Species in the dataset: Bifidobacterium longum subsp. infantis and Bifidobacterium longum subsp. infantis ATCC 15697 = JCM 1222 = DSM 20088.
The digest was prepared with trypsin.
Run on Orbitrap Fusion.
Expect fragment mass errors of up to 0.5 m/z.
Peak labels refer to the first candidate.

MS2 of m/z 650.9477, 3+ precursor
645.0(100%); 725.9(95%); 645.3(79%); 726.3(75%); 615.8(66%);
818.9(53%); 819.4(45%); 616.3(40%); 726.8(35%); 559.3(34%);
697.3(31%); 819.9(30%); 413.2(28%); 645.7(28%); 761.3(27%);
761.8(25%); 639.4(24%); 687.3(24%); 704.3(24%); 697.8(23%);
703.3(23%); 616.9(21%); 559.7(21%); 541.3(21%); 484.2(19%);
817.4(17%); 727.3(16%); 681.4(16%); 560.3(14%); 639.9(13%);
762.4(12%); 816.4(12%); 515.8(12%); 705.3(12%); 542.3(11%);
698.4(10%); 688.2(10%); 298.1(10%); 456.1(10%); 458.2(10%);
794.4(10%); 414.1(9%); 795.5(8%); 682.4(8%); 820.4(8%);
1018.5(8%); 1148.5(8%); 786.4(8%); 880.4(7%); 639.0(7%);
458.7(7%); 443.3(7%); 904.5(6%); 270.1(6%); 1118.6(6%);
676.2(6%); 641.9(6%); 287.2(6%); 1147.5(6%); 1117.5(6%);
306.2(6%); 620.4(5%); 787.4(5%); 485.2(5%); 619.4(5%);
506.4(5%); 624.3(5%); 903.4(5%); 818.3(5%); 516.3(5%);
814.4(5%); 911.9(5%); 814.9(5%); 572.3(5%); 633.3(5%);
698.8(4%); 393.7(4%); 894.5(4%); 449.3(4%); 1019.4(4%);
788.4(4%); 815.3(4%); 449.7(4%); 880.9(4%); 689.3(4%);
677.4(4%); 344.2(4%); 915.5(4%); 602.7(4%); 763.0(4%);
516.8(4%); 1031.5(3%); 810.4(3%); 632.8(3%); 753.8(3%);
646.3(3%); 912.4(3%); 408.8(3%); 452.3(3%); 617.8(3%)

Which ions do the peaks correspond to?
306.2: y2
443.3: y3
572.3: y4
687.3: y5
786.4: y6
915.5: y7
458.2: y7(2+)
515.8: y8(2+)
1117.5: y9
559.3: y9(2+)
615.8: y10(2+)
697.3: y11(2+)
725.9: y12(2+)
761.3: y13(2+)
818.9: y14(2+)
911.9: y15(2+)
298.1: b2-NH3
413.2: b3-NH3
541.3: b5-NH3
703.3: b6-H2O
704.3: b6-NH3
816.4: b7-H2O
817.4: b7-NH3
681.4: b12-H2O(2+)
484.2: b4-NH3 or y12(3+)
645.0: p-H2O(3+)
414.1: b3-NH3+i
688.2: y5+i
705.3: b6-NH3+i
818.3: b7-NH3+i

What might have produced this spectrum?
#1 QWDAGYISDEVDEHMR 0.99

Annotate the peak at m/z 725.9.
Ion y12(2+) is the peak at m/z 725.9: the last 12 residues (GYISDEVDEHMR), charge 2+.

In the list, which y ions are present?
y2, y3, y4, y5, y6, y7, y8, y9, y10, y11, y12, y13, y14 and y15.